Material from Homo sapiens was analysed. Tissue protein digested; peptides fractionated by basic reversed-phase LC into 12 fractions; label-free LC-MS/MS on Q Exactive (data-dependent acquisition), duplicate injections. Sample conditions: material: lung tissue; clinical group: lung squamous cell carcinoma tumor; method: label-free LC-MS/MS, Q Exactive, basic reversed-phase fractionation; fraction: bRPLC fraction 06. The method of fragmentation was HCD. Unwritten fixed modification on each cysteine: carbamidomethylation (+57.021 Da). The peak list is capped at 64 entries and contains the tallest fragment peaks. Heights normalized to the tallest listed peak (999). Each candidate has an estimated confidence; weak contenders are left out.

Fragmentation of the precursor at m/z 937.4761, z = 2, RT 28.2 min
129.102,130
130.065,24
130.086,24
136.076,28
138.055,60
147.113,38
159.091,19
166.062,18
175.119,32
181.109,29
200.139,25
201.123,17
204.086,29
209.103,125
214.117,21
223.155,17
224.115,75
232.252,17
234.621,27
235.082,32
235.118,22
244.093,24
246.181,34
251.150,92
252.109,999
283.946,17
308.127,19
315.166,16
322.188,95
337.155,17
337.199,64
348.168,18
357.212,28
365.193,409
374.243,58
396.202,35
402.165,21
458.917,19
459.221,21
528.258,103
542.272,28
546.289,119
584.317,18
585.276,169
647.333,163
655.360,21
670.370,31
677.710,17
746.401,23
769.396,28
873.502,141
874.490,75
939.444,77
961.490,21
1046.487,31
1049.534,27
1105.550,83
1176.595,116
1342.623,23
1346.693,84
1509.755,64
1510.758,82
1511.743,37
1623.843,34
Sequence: [Carbamyl]-AHLYGIAGSTNVTGDQVK (99%)
Modified residues: carbamylation on the N-terminus | Theoretical neutral mass: 1872.9330 Da | Precursor mass error: +2.5 ppm | Matched intensity: 71% | Bond coverage: 13 of 17 | Organism: Homo sapiens | Measured neutral mass: 1872.938 Da | Residues the ladder does not order: A1-H2, G8-S9, T10-N11, G14-D15
Fragment ions: {"129.10": "y1-H2O", "130.09": "y1-NH3", "136.08": "Imm-Y", "147.11": "y1", "201.12": "internal VT", "214.12": "internal NV", "223.16": "internal HL-CO", "224.12": "a2", "244.09": "internal DQ", "246.18": "y2", "251.15": "internal HL", "252.11": "b2", "315.17": "internal TNV", "337.20": "a3", "357.21": "y3-NH3", "365.19": "b3", "374.24": "y3", "402.17": "internal TGDQ", "528.26": "b4", "546.29": "y5", "585.28": "b5", "647.33": "y6", "746.40": "y7", "769.40": "b7", "961.49": "y9", "1105.55": "y11", "1176.60": "y12", "1346.69": "y14", "1509.76": "y15", "1510.76": "y15+i"}